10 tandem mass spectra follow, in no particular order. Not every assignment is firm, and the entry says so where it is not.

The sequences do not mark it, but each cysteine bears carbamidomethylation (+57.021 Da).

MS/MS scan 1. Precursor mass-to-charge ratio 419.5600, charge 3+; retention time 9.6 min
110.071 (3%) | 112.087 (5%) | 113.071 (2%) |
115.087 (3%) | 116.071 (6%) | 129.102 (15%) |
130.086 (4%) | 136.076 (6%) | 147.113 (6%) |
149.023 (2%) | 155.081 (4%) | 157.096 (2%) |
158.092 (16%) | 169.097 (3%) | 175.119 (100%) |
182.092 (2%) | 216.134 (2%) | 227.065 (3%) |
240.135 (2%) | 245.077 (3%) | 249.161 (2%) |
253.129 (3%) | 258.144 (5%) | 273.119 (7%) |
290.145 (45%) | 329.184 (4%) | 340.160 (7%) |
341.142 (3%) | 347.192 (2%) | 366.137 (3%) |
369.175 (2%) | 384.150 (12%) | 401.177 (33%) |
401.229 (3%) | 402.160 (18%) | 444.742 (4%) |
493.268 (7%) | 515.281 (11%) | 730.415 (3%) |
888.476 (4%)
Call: QAAPSASKPAAEK at M+1
P(correct): 0.99
Bonds covered: 7 of 12
Measured neutral mass: 1255.658 Da (M+1 peak)
Marked peaks: y1 = 147.113; y3 = 347.192; y5 = 515.281; y5 2+ = 258.144; y7 = 730.415; y8 2+ = 401.229; y9 = 888.476; y9 2+ = 444.742; y10 2+ = 493.268; y1-H2O = 129.102; y1-NH3 = 130.086; y3-H2O = 329.184; b2-H2O = 182.092; b3-H2O = 253.129

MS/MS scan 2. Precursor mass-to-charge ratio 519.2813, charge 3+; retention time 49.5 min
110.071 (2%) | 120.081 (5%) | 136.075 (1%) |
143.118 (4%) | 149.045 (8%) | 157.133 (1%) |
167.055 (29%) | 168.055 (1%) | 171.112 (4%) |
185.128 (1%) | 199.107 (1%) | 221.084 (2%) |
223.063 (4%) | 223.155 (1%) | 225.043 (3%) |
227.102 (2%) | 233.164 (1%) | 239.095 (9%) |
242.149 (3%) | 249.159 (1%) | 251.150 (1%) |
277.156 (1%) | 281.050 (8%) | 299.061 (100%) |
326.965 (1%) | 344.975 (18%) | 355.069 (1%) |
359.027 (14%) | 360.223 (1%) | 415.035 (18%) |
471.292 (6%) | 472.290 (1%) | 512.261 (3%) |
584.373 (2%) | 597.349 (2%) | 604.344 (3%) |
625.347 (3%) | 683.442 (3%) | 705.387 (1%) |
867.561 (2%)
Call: HIGFGLPETPFGGVK
P(correct): 0.80
Competing matches: other (0.20)
Measured neutral mass: 1554.822 Da
Marked peaks: y4 = 360.223; y6 = 604.344; y7 = 705.387; b2 = 251.150; b5 = 512.261; b6 = 625.347; a2 = 223.155; a6 = 597.349; Imm-H = 110.071; Imm-F = 120.081

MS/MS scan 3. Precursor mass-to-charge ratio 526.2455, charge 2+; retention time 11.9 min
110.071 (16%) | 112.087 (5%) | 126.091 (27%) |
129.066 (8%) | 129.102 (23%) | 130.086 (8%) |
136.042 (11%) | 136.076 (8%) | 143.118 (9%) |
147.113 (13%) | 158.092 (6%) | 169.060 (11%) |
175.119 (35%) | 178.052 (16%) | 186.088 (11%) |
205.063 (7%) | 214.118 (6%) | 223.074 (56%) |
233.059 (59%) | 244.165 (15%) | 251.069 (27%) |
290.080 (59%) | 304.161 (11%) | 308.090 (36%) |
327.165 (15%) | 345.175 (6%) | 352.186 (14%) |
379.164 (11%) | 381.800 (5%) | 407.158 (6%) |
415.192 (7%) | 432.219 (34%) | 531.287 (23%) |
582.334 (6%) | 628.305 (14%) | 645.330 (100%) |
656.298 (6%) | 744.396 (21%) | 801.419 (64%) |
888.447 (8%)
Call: M[Dioxidation]SGVNVQER
P(correct): 0.90
Bonds covered: 8 of 8
Measured neutral mass: 1050.476 Da
Marked peaks: y1 = 175.119; y2 = 304.161; y3 = 432.219; y4 = 531.287; y5 = 645.330; y6 = 744.396; y7 = 801.419; y8 = 888.447; b2 = 251.069; b3 = 308.090; b4 = 407.158; y1-NH3 = 158.092; y3-NH3 = 415.192; y5-NH3 = 628.305; b2-H2O = 233.059; b3-H2O = 290.080; a1 = 136.042; a2 = 223.074; a4 = 379.164; internal VN = 214.118; Imm-R-NH3 = 112.087

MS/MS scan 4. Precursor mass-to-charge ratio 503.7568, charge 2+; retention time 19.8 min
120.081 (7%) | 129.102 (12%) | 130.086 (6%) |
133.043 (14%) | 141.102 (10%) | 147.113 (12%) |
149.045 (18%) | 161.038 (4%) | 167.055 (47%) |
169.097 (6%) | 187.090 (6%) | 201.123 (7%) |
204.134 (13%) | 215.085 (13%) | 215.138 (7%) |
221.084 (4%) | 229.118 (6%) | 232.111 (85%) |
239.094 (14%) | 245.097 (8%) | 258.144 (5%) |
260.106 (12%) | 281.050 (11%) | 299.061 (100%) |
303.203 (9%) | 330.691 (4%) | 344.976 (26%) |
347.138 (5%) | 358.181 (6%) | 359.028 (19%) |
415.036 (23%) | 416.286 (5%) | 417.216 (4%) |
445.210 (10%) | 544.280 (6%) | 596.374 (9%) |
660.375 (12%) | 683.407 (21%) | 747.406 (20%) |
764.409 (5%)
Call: CVSPM[Oxidation]IVGK
P(correct): 0.98
Bonds covered: 6 of 8
Measured neutral mass: 1005.499 Da
Marked peaks: y1 = 147.113; y2 = 204.134; y3 = 303.203; y4 = 416.286; y6 = 660.375; y6 2+ = 330.691; y7 = 747.406; b2 = 260.106; b3 = 347.138; y1-H2O = 129.102; y1-NH3 = 130.086; y6-CH4SO = 596.374; y7-CH4SO = 683.407; a1 = 133.043; a2 = 232.111; internal PM[Oxidation]I = 358.181; internal M[Oxidation]IVG = 417.216; internal SPM[Oxidation]I = 445.210

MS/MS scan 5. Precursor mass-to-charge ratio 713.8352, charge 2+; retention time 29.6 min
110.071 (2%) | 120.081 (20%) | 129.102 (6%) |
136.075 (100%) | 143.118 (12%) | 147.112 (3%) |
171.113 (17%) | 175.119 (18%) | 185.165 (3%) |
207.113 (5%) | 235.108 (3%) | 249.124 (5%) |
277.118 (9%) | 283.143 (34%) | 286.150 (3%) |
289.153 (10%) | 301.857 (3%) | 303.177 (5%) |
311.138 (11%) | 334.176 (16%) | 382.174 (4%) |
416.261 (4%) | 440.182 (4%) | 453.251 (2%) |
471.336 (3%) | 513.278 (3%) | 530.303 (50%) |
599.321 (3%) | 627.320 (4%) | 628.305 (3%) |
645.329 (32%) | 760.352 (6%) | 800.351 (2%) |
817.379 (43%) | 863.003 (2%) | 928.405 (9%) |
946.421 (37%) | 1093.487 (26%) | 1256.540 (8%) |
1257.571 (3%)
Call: VAYFEGDN[Deamidated]NLQR
P(correct): 0.98
Bonds covered: 10 of 11
Measured neutral mass: 1425.656 Da
Marked peaks: y1 = 175.119; y2 = 303.177; y3 = 416.261; y4 = 530.303; y5 = 645.329; y6 = 760.352; y7 = 817.379; y8 = 946.421; y9 = 1093.487; b2 = 171.113; b3 = 334.176; y2-NH3 = 286.150; y4-NH3 = 513.278; y5-NH3 = 628.305; y7-NH3 = 800.351; y8-H2O = 928.405; a2 = 143.118; internal AY-CO = 207.113; internal AY = 235.108; internal FE-CO = 249.124; internal FE = 277.118; internal YF-CO = 283.143; internal YF = 311.138; internal AYF = 382.174; internal YFE = 440.182; Imm-F = 120.081; Imm-Y = 136.075

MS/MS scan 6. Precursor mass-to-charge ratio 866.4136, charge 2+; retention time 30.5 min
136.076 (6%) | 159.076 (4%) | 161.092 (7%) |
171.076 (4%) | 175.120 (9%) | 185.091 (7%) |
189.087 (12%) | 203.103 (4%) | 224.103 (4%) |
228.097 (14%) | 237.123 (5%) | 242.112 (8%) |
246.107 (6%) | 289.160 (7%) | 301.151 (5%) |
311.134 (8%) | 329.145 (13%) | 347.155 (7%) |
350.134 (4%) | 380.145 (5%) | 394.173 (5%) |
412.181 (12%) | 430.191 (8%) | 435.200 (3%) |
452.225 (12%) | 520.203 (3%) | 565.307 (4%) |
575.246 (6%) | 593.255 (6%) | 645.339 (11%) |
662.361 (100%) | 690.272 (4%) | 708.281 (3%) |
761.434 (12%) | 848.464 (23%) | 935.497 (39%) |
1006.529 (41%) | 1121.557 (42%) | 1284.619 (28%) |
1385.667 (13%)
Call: TSGTTYDASSVPIYNR
P(correct): 0.95
Bonds covered: 14 of 15
Measured neutral mass: 1730.813 Da
Marked peaks: y1 = 175.120; y2 = 289.160; y3 = 452.225; y4 = 565.307; y5 = 662.361; y6 = 761.434; y7 = 848.464; y8 = 935.497; y9 = 1006.529; y10 = 1121.557; y11 = 1284.619; y12 = 1385.667; b2 = 189.087; b3 = 246.107; b4 = 347.155; y3-NH3 = 435.200; y5-NH3 = 645.339; b2-H2O = 171.076; b3-H2O = 228.097; b4-H2O = 329.145; b5-H2O = 430.191; b6-H2O = 593.255; b7-H2O = 708.281; a2 = 161.092; internal GT = 159.076; internal TT-H2O = 185.091; internal TT = 203.103; internal YDA = 350.134; internal TYD = 380.145; Imm-Y = 136.076

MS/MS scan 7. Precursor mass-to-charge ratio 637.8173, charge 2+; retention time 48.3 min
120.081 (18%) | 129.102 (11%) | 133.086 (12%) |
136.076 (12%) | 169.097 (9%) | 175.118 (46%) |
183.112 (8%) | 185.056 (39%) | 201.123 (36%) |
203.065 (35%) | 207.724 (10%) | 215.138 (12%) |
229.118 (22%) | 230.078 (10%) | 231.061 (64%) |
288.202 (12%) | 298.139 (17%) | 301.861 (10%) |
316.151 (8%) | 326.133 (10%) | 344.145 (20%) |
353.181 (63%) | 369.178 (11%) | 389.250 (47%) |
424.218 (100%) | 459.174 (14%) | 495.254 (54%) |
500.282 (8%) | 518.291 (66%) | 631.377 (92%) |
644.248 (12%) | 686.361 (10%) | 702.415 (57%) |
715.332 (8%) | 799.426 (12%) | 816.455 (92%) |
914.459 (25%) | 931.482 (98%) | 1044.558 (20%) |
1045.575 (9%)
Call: N[Deamidated]DLDNALETLR
P(correct): 0.98
Bonds covered: 9 of 10
Measured neutral mass: 1273.620 Da
Marked peaks: y1 = 175.118; y2 = 288.202; y3 = 389.250; y4 = 518.291; y5 = 631.377; y6 = 702.415; y7 = 816.455; y8 = 931.482; y9 = 1044.558; b2 = 231.061; b3 = 344.145; b4 = 459.174; b6 = 644.248; y4-H2O = 500.282; y7-NH3 = 799.426; y8-NH3 = 914.459; b3-H2O = 326.133; a2 = 203.065; a3 = 316.151; internal DL-CO = 201.123; internal TL = 215.138; internal DL = 229.118; internal DN = 230.078

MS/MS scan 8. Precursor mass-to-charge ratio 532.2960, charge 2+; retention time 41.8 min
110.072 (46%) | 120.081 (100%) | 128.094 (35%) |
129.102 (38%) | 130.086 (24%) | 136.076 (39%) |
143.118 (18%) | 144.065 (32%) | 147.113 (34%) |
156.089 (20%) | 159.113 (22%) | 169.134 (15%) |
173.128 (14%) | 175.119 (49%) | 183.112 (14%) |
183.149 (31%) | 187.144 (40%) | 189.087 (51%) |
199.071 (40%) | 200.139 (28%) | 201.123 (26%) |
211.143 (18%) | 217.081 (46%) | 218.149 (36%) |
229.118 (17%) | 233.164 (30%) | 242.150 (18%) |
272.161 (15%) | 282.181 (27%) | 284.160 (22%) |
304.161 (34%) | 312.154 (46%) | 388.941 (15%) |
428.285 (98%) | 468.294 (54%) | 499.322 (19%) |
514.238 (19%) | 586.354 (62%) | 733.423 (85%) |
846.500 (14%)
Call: DTLFSAPIAK at M+1
P(correct): 0.99
Bonds covered: 7 of 9
Measured neutral mass: 1062.577 Da (M+1 peak)
Marked peaks: y1 = 147.113; y2 = 218.149; y4 = 428.285; y5 = 499.322; y6 = 586.354; y7 = 733.423; y8 = 846.500; b2 = 217.081; y1-H2O = 129.102; y1-NH3 = 130.086; y2-H2O = 200.139; y2-NH3 = 201.123; b2-H2O = 199.071; b3-H2O = 312.154; a2 = 189.087; internal PI-CO = 183.149; internal PI = 211.143; internal API = 282.181; Imm-F = 120.081

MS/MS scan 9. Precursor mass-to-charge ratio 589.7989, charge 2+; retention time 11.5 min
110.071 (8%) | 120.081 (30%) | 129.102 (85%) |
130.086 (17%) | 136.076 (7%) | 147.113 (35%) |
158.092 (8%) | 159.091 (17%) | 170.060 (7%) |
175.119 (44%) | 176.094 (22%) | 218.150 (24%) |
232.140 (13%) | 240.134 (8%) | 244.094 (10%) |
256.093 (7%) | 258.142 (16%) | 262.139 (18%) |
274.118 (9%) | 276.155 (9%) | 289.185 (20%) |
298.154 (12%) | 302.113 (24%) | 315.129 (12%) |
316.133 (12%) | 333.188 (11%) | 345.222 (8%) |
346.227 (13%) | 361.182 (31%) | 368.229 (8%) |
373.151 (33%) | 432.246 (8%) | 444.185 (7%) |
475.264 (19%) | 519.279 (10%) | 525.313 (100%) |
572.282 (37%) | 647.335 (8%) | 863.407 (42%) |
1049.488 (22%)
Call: KWTDQSGVEK at M+1
P(correct): 0.99
Bonds covered: 7 of 9
Measured neutral mass: 1177.583 Da (M+1 peak)
Marked peaks: y1 = 147.113; y2 = 276.155; y4 = 432.246; y5 = 519.279; y6 = 647.335; y8 = 863.407; y9 = 1049.488; y1-H2O = 129.102; y1-NH3 = 130.086; y2-H2O = 258.142; b2-NH3 = 298.154; Imm-W = 159.091

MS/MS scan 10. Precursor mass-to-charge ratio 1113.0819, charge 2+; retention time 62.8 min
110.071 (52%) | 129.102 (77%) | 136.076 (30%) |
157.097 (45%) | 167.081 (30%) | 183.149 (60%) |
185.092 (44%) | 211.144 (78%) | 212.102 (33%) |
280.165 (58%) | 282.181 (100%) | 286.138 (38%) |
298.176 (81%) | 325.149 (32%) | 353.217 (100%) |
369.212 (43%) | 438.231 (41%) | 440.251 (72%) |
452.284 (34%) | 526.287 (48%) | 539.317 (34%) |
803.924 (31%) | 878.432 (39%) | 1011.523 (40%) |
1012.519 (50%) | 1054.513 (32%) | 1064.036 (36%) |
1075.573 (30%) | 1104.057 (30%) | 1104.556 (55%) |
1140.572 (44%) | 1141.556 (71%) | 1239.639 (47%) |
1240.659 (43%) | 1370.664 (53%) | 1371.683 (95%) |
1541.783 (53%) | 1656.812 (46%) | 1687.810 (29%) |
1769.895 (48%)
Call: ASPSILDGIMVEYYGAATPLR at M+1
P(correct): 0.60
Competing matches: other (0.40)
Measured neutral mass: 2224.149 Da (M+1 peak)
Marked peaks: y9 = 1011.523; y10 = 1140.572; y11 = 1239.639; y12 = 1370.664; b4-H2O = 325.149; b5-H2O = 438.231; prec-NH3 2+ = 1104.057; Imm-Y = 136.076; y9 isotope = 1012.519; prec-NH3 2+ isotope = 1104.556

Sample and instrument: Protease used: trypsin. Peptides were fragmented with HCD and the spectra were recorded on Q Exactive.